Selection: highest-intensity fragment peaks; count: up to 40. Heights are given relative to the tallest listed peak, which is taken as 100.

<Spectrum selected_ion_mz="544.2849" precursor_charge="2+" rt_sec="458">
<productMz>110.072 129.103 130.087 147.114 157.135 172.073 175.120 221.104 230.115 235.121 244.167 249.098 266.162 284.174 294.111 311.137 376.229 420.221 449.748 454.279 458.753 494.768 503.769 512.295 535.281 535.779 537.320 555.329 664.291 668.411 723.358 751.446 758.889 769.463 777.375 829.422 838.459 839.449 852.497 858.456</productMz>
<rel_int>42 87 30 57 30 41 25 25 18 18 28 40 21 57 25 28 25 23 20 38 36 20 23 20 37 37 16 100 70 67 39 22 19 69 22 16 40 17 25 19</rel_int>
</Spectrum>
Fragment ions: 147.114 [y1]; 284.174 [y2]; 454.279 [y4]; 555.329 [y5]; 668.411 [y6]; 769.463 [y7]; 458.753 [y8 2+]; 172.073 [b2]; 129.103 [y1-H2O]; 130.087 [y1-NH3]; 266.162 [y2-H2O]; 537.320 [y5-H2O]; 751.446 [y7-H2O]; 376.229 [y7-H2O 2+]; 852.497 [y8-CH4SO]; 449.748 [y8-H2O 2+]; 535.281 [precursor-H2O 2+]; 110.072 [Imm-H]; 535.779 [precursor-H2O 2+ iso1]
Candidates, best first:
1) GNM[+15.9949]TLTGIHK (confident)
Modified residues: oxidation on M3
Calculated mass: 1086.5492 Da
Error: +5.6 ppm
Share of listed intensity explained: 59%
Bond coverage: 7 of 9
Taxon: Acididesulfobacillus acetoxydans

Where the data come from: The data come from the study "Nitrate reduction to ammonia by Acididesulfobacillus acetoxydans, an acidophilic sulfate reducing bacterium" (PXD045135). The analysed material came from Acididesulfobacillus acetoxydans. Conditions of this sample: strain: DSM 29876; material: cells; medium: anoxic basal medium with glycerol and yeast extract; time: mid-exponential phase; treatment: sulfate as electron acceptor (20 mM sulfate). The digest was prepared with trypsin. Setup: Orbitrap Exploris 480, HCD.